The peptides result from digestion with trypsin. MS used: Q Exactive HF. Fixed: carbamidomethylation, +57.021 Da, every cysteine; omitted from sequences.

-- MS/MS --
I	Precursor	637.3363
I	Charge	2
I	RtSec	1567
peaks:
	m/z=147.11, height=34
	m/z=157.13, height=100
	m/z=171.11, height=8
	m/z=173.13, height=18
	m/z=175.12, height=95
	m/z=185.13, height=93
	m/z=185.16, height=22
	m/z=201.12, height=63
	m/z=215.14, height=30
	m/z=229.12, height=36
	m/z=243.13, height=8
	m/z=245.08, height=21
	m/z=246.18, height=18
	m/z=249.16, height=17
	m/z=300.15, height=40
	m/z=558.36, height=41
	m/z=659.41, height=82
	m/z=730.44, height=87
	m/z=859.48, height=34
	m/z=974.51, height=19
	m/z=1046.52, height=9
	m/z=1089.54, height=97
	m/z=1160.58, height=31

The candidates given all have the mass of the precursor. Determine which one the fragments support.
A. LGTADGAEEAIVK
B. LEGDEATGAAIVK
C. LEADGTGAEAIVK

B (LEGDEATGAAIVK). Matched b and y ion counts: 4 for A, 10 for B and 4 for C.

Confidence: confident
What each peak is:
147.11 y1
157.13 AI-CO internal
185.13 AI internal
215.14 a2
243.13 b2
245.08 DE internal
246.18 y2
300.15 b3
558.36 y6
659.41 y7
730.44 y8
859.48 y9
974.51 y10
1160.58 y12